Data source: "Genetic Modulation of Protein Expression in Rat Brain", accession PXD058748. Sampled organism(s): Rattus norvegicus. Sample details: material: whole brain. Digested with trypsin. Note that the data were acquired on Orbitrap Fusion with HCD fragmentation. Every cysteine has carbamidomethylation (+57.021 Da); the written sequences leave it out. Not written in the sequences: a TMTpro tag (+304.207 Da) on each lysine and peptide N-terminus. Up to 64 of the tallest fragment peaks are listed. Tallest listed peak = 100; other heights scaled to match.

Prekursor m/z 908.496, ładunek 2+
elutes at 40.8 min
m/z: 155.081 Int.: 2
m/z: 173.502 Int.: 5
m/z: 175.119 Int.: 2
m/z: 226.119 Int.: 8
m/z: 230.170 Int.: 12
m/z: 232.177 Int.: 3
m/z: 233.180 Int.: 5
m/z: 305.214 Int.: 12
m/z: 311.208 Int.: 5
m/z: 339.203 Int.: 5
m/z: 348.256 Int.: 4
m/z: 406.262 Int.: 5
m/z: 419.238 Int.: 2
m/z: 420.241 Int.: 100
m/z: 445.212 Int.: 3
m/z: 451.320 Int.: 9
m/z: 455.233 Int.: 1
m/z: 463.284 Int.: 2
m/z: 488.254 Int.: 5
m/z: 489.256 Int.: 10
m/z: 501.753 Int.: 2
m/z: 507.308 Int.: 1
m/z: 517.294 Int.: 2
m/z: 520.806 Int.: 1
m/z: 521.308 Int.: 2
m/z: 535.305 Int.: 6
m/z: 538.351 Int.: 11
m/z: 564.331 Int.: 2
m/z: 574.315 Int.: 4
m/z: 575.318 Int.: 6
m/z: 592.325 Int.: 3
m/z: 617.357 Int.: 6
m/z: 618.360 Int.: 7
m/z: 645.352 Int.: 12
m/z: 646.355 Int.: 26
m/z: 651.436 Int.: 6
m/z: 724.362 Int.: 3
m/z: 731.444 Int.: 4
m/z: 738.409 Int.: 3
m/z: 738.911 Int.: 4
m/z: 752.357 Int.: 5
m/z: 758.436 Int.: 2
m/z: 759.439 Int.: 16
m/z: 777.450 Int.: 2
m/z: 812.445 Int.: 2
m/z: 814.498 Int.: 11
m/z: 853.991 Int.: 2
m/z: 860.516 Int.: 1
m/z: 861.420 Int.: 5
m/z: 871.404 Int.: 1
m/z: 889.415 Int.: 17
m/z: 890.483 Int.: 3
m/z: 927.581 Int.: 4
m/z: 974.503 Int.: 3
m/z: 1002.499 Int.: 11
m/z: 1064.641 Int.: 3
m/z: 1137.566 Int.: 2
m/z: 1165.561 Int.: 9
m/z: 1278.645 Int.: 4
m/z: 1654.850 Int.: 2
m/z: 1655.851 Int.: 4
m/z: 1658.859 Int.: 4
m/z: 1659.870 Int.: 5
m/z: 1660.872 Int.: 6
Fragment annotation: [(305.214, "intact tag"), (406.262, "b1"), (445.212, "b5²⁺"), (451.320, "y1"), (501.753, "b6²⁺"), (507.308, "a2"), (517.294, "b2-H2O"), (535.305, "b2"), (538.351, "y2"), (564.331, "a3"), (574.315, "b3-H2O"), (592.325, "b3"), (651.436, "y3"), (724.362, "a4"), (752.357, "b4"), (814.498, "y4"), (861.420, "a5"), (871.404, "b5-H2O"), (889.415, "b5"), (927.581, "y5"), (974.503, "a6"), (1002.499, "b6"), (1064.641, "y6"), (1137.566, "a7"), (1165.561, "b7"), (1278.645, "b8")]
Peptide candidates:
1. TEGCHLYLSK - 99%
PTMs: only the fixed ones
Chemical formula: C68[13C]14H132N16[15N]4O23S
Theoretical neutral mass: 1814.9846 Da
Matched intensity: 33%
Backbone bonds with an ion: 9 of 9
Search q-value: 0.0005
From protein: Adenylyl cyclase-associated protein 2 (Cap2, P52481)
Location: 416-425
Species: Rattus norvegicus
Precursor neutral mass: 1814.977 Da
Residues whose order the peaks leave open: none